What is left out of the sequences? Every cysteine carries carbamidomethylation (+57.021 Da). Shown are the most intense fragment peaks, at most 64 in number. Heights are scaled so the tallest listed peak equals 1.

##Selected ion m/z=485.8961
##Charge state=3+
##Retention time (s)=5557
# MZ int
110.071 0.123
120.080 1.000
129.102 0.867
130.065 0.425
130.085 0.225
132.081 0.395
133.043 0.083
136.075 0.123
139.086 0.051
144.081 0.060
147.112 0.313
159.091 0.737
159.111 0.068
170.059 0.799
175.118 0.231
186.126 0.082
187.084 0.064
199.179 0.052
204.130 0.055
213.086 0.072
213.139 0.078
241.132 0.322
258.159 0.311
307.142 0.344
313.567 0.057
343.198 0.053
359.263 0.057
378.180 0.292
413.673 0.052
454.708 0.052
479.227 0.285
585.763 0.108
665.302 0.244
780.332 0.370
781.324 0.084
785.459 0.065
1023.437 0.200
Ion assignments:
mz,ion
147.112,y1 +K
307.142,y2 +C
378.180,y3 +A
479.227,y4 +T
665.302,y5 +W
780.332,y6 +D
1023.437,y8 +DK
585.763,y9 2+ +F
129.102,y1-H2O
130.085,y1-NH3
258.159,a2
120.080,immonium F
133.043,immonium C(cam)
159.091,immonium W
Proposed peptides:
#1 WVFDKDWTACK (almost certain, 99%)
Monoisotopic mass: 1454.6653 Da | Bond coverage: 8 of 10 | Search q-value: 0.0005 | Order taken from the database: W1-V2, D4-K5

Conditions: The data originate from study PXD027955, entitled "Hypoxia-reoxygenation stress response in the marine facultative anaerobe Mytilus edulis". The sample originates from Mytilus edulis. Experimental condition: material: digestive gland mitochondria; extract: phosphoprotein enrichment; treatment: normoxic control. The peptides result from digestion with trypsin. The mass spectrometer used for acquisition was Q Exactive.